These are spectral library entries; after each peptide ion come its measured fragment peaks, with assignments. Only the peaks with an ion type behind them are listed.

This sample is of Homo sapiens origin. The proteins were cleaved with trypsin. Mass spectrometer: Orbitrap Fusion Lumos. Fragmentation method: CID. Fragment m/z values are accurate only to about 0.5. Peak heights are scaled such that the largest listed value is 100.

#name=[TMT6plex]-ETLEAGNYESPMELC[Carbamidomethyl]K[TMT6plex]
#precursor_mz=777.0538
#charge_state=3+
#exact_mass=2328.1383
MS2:
536.4 100 = y2
504.1 95 = y6^2
547.6 65 = y7^2
897.9 65 = b14^2
554.6 64 = b8^2
649.5 46 = y3
1006.6 44 = y6
1323.7 41 = b10
702.4 40 = b4
537.3 31 = y2+i
619.1 30 = b9^2
1236.7 30 = b9
1093.6 29 = y7
944.6 28 = b7
376.3 25 = y1
945.5 18 = b7+i
650.5 17 = y3+i
693.7 16 = y9^2
662.3 16 = b10^2
358.3 14 = y1-H2O
1107.6 13 = b8
703.5 12 = b4+i
840.9 11 = b13^2
573.4 10 = b3
750.6 9 = y10^2
612.1 9 = y8^2
1222.7 8 = y8
760.6 8 = y4-H2O
830.6 8 = b6
1306.7 7 = b10-NH3
909.5 7 = y5
377.3 6 = y1+i
1223.7 6 = y8+i
574.3 5 = b3+i
910.6 5 = y5+i
$$$$
Chance of being right: 0.99